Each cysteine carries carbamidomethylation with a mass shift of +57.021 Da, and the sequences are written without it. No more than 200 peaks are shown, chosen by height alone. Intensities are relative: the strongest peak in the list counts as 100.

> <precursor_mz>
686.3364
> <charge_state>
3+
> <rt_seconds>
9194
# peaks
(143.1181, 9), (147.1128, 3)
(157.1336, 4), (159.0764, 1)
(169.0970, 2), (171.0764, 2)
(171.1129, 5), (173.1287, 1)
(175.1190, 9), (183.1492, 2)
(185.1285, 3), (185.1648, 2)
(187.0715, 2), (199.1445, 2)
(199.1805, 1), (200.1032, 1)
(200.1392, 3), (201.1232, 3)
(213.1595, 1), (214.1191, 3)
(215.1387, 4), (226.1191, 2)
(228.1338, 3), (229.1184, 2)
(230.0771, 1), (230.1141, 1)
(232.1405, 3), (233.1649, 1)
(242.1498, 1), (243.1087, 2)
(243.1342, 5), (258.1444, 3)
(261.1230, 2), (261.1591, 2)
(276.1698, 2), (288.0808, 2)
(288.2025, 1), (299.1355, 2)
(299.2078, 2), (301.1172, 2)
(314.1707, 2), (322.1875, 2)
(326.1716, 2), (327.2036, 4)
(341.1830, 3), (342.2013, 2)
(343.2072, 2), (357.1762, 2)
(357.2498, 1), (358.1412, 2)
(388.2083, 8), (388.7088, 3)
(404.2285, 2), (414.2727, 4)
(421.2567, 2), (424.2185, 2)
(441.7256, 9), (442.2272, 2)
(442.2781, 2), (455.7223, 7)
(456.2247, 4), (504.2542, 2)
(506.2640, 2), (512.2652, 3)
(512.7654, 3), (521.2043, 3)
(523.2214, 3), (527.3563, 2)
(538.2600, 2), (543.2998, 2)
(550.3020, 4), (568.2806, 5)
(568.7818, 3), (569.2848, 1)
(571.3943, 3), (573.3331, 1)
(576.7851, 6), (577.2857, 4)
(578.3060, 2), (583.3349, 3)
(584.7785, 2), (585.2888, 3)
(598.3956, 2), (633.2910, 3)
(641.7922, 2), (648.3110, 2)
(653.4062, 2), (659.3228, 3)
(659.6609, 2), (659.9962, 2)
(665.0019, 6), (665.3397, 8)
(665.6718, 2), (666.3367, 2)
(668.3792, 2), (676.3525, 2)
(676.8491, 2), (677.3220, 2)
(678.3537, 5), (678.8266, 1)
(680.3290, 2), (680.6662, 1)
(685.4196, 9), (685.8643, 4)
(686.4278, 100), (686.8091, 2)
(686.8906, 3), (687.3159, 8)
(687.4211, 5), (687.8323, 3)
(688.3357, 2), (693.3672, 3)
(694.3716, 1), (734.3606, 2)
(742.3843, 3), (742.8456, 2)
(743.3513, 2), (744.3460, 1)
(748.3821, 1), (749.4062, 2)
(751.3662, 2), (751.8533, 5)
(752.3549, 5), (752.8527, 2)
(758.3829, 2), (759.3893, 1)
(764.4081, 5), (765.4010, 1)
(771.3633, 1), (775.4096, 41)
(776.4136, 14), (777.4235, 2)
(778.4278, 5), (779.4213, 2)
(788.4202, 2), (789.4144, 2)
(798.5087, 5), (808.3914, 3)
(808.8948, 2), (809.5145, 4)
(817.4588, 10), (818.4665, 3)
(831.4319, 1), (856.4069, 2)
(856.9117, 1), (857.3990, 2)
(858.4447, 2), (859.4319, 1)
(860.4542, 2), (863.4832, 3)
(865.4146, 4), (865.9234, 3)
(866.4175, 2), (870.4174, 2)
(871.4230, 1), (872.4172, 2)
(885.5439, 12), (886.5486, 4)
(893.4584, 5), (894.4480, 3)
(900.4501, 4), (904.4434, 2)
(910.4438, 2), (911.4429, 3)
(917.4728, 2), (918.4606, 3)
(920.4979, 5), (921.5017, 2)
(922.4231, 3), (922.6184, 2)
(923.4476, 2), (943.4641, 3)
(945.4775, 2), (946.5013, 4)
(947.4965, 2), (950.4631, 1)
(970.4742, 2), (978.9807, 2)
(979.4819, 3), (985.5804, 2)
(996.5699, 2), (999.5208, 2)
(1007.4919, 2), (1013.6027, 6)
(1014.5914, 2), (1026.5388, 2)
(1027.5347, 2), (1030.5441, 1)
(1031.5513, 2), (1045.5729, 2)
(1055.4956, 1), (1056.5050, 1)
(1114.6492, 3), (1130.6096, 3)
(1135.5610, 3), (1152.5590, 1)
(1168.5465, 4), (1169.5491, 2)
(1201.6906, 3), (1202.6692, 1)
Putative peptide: KFQNFLDNQM[+15.9949]PQEVFR
Reliability: 99%
PTMs: oxidation on M10
Elemental formula: C92H137N25O27S
Calculated mass: 2055.9836 Da
Mass error: +1.8 ppm
Neutral mass: 2055.987 Da
Fragment matches: 175.12 -> y1+, 276.17 -> b2+, 322.19 -> y2+, 357.18 -> internal QEV, 388.21 -> y6++, 388.71 -> y6++ 13C, 404.23 -> b3+, 421.26 -> y3+, 504.25 -> b8++, 550.30 -> y4+, 568.28 -> b9++, 568.78 -> b9++ 13C, 569.28 -> b9++ 13C2, 633.29 -> b10-NH3++, 641.79 -> b10++, 648.31 -> b5-NH3+, 665.00 -> parent-CH4SO+++, 665.34 -> b5+, 666.34 -> b5+ 13C, 678.35 -> y5+, 680.33 -> parent-H2O+++, 680.67 -> parent-H2O+++ 13C, 758.38 -> y6-NH3+, 759.39 -> y6-NH3+ 13C, 775.41 -> y6+, 776.41 -> y6+ 13C, 777.42 -> y6+ 13C2, 778.43 -> b6+, 858.44 -> y7-CH4SO+, 893.46 -> b7+, 904.44 -> y7-H2O+, 1007.49 -> b8+, 1135.56 -> b9+
Looks chimeric with: GLSTQSISALGPLK, 2+, precursor 686.40. Ions: 147.11 -> y1+, 171.11 -> b2+, 258.14 -> b3+, 357.25 -> y3+, 414.27 -> y4+, 527.36 -> y5+, 598.40 -> y6+, 685.42 -> y7+, 798.51 -> y8+, 885.54 -> y9+, 1013.60 -> y10+, 1114.65 -> y11+

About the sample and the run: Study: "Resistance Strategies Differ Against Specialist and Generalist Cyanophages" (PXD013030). Experimental condition: organism: Synechococcus; treatment: cyanophage infection. Protein digestion was performed with trypsin. Run on Q Exactive, fragmented with HCD.